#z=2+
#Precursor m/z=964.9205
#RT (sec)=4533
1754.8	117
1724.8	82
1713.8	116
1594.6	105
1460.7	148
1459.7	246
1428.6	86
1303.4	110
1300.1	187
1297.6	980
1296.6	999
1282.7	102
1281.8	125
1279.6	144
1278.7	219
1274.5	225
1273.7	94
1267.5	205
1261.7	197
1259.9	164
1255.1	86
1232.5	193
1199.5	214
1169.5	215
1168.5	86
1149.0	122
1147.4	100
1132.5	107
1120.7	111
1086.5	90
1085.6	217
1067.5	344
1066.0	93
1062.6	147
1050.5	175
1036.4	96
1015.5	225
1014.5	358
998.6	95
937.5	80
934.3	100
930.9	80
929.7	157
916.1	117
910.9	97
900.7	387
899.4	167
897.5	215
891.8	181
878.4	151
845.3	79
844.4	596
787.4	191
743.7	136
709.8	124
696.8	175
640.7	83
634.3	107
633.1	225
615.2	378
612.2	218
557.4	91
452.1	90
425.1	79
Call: [Formyl]-TPENYPNAGLTMNYC[Carbamidomethyl]R - 80%; else T[Formyl]PENYPNAGLTMNYC[Carbamidomethyl]R - 5%
Protein's organism: Homo sapiens
Precursor neutral mass: 1927.826 Da
Ion assignments (first sequence): 452.1 is b4-H2O, 612.2 is y4, 615.2 is b5-H2O, 633.1 is b5, 787.4 is y13^2+, 844.4 is y6 or b7, 897.5 is b8-H2O, 900.7 is y15^2+, 1014.5 is y8, 1015.5 is y8 13C, 1067.5 is b10-H2O, 1085.6 is y9 or b10, 1168.5 is b11-H2O, 1169.5 is b11-NH3, 1199.5 is y10, 1296.6 is y11, 1297.6 is y11 13C, 1459.7 is y12, 1460.7 is y12 13C, 1594.6 is b14, 1754.8 is b15

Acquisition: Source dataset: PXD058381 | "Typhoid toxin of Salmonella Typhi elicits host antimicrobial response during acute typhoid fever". Organism of origin: Homo sapiens. Digestion protease: trypsin. The instrument in this experiment was LTQ Orbitrap Elite; ions were fragmented by CID. MS2 resolution: low (0.5 m/z tolerance).